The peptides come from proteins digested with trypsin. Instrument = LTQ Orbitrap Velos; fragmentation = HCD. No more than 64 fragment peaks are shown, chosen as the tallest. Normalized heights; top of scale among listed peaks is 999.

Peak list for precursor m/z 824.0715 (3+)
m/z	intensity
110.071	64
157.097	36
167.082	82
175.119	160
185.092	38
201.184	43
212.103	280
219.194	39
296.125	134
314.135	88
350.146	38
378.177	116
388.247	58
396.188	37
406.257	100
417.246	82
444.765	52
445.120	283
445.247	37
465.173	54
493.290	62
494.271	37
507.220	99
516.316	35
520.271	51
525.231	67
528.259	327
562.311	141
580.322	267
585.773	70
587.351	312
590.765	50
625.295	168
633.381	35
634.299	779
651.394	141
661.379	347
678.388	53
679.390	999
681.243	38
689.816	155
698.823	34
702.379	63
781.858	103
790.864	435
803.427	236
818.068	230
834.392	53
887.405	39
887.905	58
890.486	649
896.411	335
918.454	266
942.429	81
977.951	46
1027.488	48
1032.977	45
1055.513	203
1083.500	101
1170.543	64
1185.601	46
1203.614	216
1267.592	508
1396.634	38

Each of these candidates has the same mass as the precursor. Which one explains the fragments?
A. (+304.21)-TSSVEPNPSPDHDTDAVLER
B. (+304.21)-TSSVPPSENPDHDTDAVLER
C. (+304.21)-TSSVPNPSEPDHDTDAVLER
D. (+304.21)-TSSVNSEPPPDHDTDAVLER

Best fit: C

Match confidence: near certain, 99%
Interpreted peaks: 110.071: immonium H; 157.097: int. PS-CO; 167.082: int. PS-H2O; 175.119: y1; 185.092: int. PS; 212.103: int. PN; 296.125: int. PSE-H2O; 314.135: int. PSE; 350.146: int. PDH; 396.188: int. PNPS; 406.257: b1; 417.246: y3; 465.173: int. PDHD; 493.290: b2; 516.316: y4; 525.231: int. PNPSE; 528.259: y9 2+; 562.311: b3-H2O; 580.322: b3; 585.773: y10 2+; 587.351: y5; 625.295: y11-H2O 2+; 634.299: y11 2+; 651.394: a4; 661.379: b4-H2O; 679.390: b4; 681.243: int. PDHDTD; 689.816: y12-H2O 2+; 698.823: y12 2+; 702.379: y6; 781.858: y14-H2O 2+; 790.864: y14 2+; 803.427: y7; 818.068: prec-H2O 3+; 834.392: b13 2+; 887.405: y16-H2O 2+; 887.905: y16-NH3 2+; 890.486: b6; 896.411: y16 2+; 918.454: y8; 942.429: b15 2+; 977.951: b16 2+; 1027.488: b17 2+; 1032.977: y19 2+; 1055.513: y9; 1170.543: y10; 1185.601: b9-H2O; 1203.614: b9; 1267.592: y11; 1396.634: y12